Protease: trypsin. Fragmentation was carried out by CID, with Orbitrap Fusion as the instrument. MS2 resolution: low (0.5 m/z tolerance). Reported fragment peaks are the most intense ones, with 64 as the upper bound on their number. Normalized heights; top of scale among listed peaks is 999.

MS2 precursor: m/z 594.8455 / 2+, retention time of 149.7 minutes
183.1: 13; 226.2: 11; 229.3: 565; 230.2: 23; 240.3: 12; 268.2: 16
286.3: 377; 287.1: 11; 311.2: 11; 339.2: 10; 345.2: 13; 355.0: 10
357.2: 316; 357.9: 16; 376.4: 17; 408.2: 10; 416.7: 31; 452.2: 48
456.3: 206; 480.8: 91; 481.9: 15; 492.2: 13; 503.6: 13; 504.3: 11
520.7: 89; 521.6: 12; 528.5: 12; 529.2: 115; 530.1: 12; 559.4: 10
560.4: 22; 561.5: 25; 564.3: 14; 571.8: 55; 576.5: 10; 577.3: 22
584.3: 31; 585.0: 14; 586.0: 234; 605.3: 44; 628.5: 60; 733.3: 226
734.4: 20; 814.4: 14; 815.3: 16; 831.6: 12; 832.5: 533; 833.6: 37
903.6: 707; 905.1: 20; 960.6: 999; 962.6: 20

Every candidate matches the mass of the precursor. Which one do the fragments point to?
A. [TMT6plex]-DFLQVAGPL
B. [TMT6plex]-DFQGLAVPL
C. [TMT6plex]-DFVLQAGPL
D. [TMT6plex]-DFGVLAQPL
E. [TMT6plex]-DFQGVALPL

A, sequence [TMT6plex]-DFLQVAGPL. Matching the b and y ions to the spectrum gives 12 for A, 4 for B, 8 for C, 6 for D and 4 for E.

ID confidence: 99%
Fragment matches: 229.3 = y(2)+ | 286.3 = y(3)+ | 357.2 = y(4)+ | 456.3 = y(5)+ | 577.3 = a(3)+ | 584.3 = y(6)+ | 586.0 = parent-H2O++ | 605.3 = b(3)+ | 733.3 = b(4)+ | 734.4 = b(4)+ iso1 | 832.5 = b(5)+ | 833.6 = b(5)+ iso1 | 903.6 = b(6)+ | 960.6 = b(7)+